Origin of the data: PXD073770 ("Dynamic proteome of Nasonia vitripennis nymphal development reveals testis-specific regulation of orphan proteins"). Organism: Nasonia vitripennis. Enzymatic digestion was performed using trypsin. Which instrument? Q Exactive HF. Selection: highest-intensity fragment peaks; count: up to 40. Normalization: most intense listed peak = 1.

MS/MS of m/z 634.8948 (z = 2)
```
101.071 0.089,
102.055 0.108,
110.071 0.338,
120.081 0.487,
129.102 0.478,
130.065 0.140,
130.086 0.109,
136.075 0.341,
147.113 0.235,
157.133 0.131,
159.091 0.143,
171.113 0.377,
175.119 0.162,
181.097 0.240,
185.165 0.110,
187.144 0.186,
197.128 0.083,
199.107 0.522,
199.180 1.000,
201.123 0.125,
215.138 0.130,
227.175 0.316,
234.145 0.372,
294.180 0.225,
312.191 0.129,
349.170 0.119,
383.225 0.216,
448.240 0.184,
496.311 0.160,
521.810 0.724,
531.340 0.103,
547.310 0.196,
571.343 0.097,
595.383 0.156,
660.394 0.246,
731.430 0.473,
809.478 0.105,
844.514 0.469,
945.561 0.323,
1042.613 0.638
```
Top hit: IIPTIALVVDSK
Certainty: almost certain
Chemical formula: C59H105N13O17
Precursor mass error: -0.1 ppm
Explained intensity: 75%
Cleavages seen: 10 of 11
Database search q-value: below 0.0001
Protein: Thioredoxin domain-containing protein 9 (A0A7M7QD02)
Protein positions: 133-144
Taxon: Nasonia vitripennis
Measured neutral mass: 1267.775 Da
Stretches of unproven order: none
Assigned peaks:
129.102 → y1-H2O
130.086 → y1-NH3
147.113 → y1
171.113 → PT-CO internal
181.097 → PT-H2O internal
187.144 → TI-CO internal
197.128 → TI-H2O internal
199.107 → PT internal
199.180 → a2
215.138 → TI internal
227.175 → b2
234.145 → y2
294.180 → IPT-H2O internal
312.191 → IPT internal
349.170 → y3
448.240 → y4
496.311 → PTIAL internal
521.810 → y10(2+)
547.310 → y5
595.383 → PTIALV internal
660.394 → y6
731.430 → y7
844.514 → y8
945.561 → y9
1042.613 → y10